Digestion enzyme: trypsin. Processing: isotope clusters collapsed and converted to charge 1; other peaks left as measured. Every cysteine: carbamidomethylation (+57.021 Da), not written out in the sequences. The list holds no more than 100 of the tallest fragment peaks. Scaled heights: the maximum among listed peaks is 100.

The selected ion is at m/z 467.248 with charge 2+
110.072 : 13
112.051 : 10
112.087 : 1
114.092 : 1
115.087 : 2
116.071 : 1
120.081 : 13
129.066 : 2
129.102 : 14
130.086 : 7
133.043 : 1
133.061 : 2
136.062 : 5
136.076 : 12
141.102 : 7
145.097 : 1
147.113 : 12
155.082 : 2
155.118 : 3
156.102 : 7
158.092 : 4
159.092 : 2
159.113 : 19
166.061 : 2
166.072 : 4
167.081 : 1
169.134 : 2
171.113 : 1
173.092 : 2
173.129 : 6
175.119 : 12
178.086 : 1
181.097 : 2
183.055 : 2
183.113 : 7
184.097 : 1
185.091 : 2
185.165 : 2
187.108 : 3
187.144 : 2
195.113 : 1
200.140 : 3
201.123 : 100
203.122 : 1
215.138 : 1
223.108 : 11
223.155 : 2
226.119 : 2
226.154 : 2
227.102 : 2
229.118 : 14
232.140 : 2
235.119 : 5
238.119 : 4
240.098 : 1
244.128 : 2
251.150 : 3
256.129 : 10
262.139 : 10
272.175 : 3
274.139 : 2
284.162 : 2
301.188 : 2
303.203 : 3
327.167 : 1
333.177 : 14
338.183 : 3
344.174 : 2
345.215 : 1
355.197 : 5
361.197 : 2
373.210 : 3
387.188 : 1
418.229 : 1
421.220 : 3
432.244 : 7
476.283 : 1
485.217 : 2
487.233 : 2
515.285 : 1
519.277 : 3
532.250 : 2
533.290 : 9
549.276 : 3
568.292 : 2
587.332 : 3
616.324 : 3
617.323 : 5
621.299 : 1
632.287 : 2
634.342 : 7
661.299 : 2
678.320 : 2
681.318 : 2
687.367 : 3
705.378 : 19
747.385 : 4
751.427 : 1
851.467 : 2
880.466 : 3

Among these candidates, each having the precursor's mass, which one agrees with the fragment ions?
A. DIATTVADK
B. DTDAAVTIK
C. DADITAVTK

A, namely DIATTVADK.

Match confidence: 99%
Marked peaks: 129.102 (y1-18), 130.086 (y1-17), 145.097 (internal AT-28), 147.113 (y1), 155.082 (internal AT-18), 171.113 (internal VA), 173.092 (internal AT), 201.123 (a2), 229.118 (b2), 244.128 (y2-18), 256.129 (internal ATT-18), 262.139 (y2), 274.139 (internal ATT), 333.177 (y3), 373.210 (internal ATTV), 387.188 (internal TVAD), 432.244 (y4), 515.285 (y5-18), 533.290 (y5), 616.324 (y6-18), 634.342 (y6), 687.367 (y7-18), 705.378 (y7)